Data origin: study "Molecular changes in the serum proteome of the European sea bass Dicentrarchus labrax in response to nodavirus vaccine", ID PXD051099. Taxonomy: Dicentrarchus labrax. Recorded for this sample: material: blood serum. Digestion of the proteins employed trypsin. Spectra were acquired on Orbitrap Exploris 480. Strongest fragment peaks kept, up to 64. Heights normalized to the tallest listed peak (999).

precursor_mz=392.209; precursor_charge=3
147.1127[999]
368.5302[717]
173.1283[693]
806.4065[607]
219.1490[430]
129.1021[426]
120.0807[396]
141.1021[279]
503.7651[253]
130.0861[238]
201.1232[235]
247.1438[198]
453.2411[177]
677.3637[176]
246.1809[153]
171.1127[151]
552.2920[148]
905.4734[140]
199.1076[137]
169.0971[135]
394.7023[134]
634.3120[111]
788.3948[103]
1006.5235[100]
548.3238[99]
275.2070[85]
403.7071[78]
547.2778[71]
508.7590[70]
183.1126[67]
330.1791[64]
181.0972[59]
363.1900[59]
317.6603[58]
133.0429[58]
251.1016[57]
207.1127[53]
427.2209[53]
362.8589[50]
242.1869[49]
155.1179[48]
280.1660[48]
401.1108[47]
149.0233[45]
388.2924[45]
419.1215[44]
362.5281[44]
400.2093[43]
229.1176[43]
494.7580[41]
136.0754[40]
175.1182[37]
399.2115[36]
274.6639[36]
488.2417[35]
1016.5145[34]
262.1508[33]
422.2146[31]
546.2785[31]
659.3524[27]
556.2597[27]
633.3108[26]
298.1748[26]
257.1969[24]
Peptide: APTVEEC(cam)LKK
Conf.: confident
Next best: none found
PTMs: carbamidomethylation on C7 | Formula: C50H87N13O17S | Theoretical neutral mass: 1173.6064 Da | Intensity explained: 76% | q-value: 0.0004 | Termini: one end was not made by the enzyme | Residues the ladder does not order: none
Annotation: 129.1021 y1-H2O | 130.0861 y1-NH3 | 133.0429 Imm-C(cam) | 141.1021 a2 | 147.1127 y1 | 169.0971 b2 | 171.1127 int PT-CO | 173.1283 int TV-CO | 181.0972 int PT-H2O | 183.1126 int TV-H2O | 199.1076 int PT | 201.1232 int TV | 229.1176 int VE | 242.1869 int LK | 257.1969 y2-H2O | 274.6639 y4++ | 275.2070 y2 | 280.1660 int PTV-H2O | 298.1748 int PTV | 330.1791 y5-H2O++ | 368.5302 y9+++ | 388.2924 y3 | 394.7023 y6-H2O++ | 401.1108 int EEC(cam)-H2O | 403.7071 y6++ | 419.1215 int EEC(cam) | 427.2209 int PTVE | 453.2411 y7++ | 494.7580 y8-H2O++ | 503.7651 y8++ | 548.3238 y4 | 552.2920 y9++ | 556.2597 int PTVEE | 659.3524 y5-H2O | 677.3637 y5 | 788.3948 y6-H2O | 806.4065 y6 | 905.4734 y7 | 1006.5235 y8